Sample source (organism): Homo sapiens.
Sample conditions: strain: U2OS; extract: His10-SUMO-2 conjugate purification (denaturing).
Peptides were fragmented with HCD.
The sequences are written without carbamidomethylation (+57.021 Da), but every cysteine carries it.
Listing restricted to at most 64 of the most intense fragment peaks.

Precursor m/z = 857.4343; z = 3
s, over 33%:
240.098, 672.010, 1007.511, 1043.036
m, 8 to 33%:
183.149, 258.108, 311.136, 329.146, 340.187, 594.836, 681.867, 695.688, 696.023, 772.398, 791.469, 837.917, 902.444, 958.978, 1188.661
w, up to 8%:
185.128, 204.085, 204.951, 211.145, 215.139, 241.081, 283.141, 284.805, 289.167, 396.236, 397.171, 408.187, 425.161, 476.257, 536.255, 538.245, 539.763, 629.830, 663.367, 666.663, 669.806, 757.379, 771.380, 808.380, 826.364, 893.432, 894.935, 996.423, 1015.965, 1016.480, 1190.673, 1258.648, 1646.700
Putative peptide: [Carbamyl]-GKEQAPLEMSMHPAASAPLSVFTK
Confidence: 0.85
PTMs: carbamylation on the N-terminus
Formula: C112H180N30O35S2
Monoisotopic mass: 2569.2669 Da
Explained intensity: 69%
Bond coverage: 9 of 23
Taxon: Homo sapiens
Precursor neutral mass: 2569.281 Da
Stretches of unproven order: G1-Q4, S10-M11, P13-A17, P18-K24
Explained peaks: 183.149 is internal PL-CO; 211.145 is internal PL; 240.098 is internal EQ-H2O; 258.108 is internal EQ; 311.136 is internal EQA-H2O; 329.146 is internal EQA; 340.187 is internal PLE; 396.236 is y7++; 594.836 is y12++; 663.367 is y13++; 772.398 is y15++; 791.469 is y7; 837.917 is y16++; 893.432 is y17-H2O++; 902.444 is y17++; 958.978 is y18++; 1007.511 is y19++; 1043.036 is y20++; 1188.661 is y12